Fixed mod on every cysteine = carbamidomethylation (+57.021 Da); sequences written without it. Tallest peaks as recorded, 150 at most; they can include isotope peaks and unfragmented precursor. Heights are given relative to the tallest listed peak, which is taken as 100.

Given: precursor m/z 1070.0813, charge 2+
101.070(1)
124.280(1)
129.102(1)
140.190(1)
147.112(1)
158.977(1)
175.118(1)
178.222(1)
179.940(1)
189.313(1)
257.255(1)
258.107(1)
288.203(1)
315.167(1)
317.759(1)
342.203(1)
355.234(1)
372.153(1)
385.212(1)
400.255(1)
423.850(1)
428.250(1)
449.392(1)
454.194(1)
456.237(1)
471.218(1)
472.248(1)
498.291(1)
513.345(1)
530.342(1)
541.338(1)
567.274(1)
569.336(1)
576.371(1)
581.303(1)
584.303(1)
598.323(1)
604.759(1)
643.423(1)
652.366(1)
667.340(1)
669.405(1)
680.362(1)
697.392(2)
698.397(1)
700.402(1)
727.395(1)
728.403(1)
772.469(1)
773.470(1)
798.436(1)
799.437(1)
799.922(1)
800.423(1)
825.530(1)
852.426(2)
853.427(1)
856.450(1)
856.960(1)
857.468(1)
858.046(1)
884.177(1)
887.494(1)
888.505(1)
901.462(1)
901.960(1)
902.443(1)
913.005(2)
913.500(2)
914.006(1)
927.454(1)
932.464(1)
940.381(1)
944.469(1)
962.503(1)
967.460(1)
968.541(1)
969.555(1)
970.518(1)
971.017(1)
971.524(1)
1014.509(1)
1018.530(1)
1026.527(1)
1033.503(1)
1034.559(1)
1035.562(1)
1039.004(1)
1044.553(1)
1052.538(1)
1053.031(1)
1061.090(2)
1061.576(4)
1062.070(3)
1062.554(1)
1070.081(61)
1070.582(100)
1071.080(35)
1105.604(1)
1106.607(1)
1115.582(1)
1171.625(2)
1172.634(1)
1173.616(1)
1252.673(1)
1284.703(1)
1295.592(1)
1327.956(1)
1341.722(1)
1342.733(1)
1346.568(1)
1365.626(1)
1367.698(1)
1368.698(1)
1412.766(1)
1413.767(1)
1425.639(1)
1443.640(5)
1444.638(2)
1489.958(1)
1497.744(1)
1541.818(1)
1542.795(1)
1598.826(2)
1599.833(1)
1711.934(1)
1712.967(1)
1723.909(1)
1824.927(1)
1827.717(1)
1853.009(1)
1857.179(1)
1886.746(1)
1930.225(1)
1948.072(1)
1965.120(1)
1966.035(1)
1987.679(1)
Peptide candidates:
  AKDILGEAGLHFDELNKLR	99%
Elemental formula: C95H155N27O29 | Theoretical neutral mass: 2138.1484 Da | Precursor error: -0.2 ppm | Backbone bonds with an ion: 16 of 18 | Neutral mass: 2138.148 Da | Order not shown by the fragments: A1-K2, N16-K17
Ion assignments: 175.118 (y1) | 288.203 (y2) | 530.342 (y4) | 643.423 (y5) | 772.469 (y6) | 887.494 (y7) | 1034.559 (y8) | 1171.625 (y9) | 1284.703 (y10) | 1341.722 (y11) | 1412.766 (y12) | 1541.818 (y13) | 1598.826 (y14) | 799.922 (y14^2) | 1711.934 (y15) | 856.450 (y15^2) | 913.005 (y16^2) | 970.518 (y17^2) | 315.167 (b3) | 428.250 (b4) | 541.338 (b5) | 727.395 (b7) | 798.436 (b8) | 968.541 (b10) | 1105.604 (b11) | 1252.673 (b12) | 1367.698 (b13) | 400.255 (a4) | 1061.090 (precursor-H2O^2) | 1061.576 (precursor-NH3^2) | 1070.081 (precursor^2) | 258.107 (internal GEA) | 342.203 (internal DIL) | 728.403 (b7+i) | 773.470 (y6+i) | 799.437 (b8+i) | 800.423 (y14^2+i) | 888.505 (y7+i) | 913.500 (y16^2+i) | 914.006 (y16^2+2i) | 971.017 (y17^2+i) | 971.524 (y17^2+2i) | 1035.562 (y8+i) | 1062.070 (precursor-NH3^2+i) | 1070.582 (precursor^2+i) | 1071.080 (precursor^2+2i) | 1106.607 (b11+i) | 1172.634 (y9+i) | 1342.733 (y11+i) | 1368.698 (b13+i) | 1413.767 (y12+i) | 1599.833 (y14+i)

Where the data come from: Conditions of this sample: run type: standard. Peptides were fragmented with HCD. The sample consists of synthetic peptides.